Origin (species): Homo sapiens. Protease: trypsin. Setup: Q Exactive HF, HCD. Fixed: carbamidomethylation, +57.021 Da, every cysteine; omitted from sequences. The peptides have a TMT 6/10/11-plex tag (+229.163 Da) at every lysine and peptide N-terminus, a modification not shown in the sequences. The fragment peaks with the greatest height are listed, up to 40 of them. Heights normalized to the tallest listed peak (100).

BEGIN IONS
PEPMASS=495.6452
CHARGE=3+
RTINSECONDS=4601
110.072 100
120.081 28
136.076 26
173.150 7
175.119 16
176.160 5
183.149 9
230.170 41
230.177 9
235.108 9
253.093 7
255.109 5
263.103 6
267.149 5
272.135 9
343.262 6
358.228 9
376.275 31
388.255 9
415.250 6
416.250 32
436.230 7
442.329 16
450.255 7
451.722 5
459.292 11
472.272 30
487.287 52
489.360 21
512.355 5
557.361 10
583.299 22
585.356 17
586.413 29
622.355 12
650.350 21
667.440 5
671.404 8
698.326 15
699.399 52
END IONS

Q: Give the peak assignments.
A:
- 376.28: y1
- 489.36: y2
- 586.41: y3
- 358.23: b1
- 415.25: b2
- 472.27: b3
- 585.36: b4
- 699.40: b5
- 557.36: a4
- 671.40: a5
- 230.17: whole tag

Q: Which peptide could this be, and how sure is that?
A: QGGLNLSPLK
Certainty: 0.99
Likely interfering peptide: WAYHDFFNR (3+), giving y1 175.12, y3 436.23, b2 487.29, y4 583.30, b3 650.35, y5 698.33